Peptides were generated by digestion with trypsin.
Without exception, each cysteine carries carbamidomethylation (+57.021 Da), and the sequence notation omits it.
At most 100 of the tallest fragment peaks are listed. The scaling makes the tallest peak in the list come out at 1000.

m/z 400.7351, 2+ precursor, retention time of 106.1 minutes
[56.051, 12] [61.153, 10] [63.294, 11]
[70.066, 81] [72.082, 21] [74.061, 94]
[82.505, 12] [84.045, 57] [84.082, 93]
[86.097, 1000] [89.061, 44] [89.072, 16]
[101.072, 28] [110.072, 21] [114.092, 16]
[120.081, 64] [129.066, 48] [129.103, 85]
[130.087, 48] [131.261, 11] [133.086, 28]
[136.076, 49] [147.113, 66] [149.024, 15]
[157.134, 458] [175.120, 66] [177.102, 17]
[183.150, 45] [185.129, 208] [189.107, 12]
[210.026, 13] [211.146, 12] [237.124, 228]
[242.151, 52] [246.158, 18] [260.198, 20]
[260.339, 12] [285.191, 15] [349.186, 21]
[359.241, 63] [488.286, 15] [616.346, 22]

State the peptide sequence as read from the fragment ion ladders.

The 2+ precursor ion, m/z 400.7351, has neutral mass 799.456 Da.

y ladder from the C-terminus, baseline water + proton = 19.018:
y1 175.120: +156.102 = R
y2 246.158: +71.038 = A
y3 359.241: +113.083 = L/I
y4 488.286: +129.045 = E
y ion 616.346: +128.060 = perhaps Q, or A + G (order unknown)
MH+ - last y ion: 184.12 = perhaps A + L/I (order unknown)

b series, read from the N-terminus, beginning at a proton (1.007):
b2 185.129: +184.122 = perhaps A + L/I (order unknown)
b3 242.151: +57.022 = G

b 242.151 plus y 488.286 differs from the neutral mass plus two protons by 71.03 = A

Together the steps give [184.122 Da]GAELAR, with each open stretch written as its mass. Each L may be isoleucine.

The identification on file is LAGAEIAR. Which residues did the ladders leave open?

The gap of 184.122 is LA, calculated 184.121.
Total: 799.455 Da calculated, 799.456 Da from the precursor.

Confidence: confident
Matched peaks: {"E-H2O immonium": 84.05, "L/I immonium": 86.10, "int(AG-CO)": 101.07, "int(AG)": 129.07, "a2": 157.13, "y1": 175.12, "b2": 185.13, "b3": 242.15, "y2": 246.16, "y3": 359.24, "y4": 488.29, "y6": 616.35}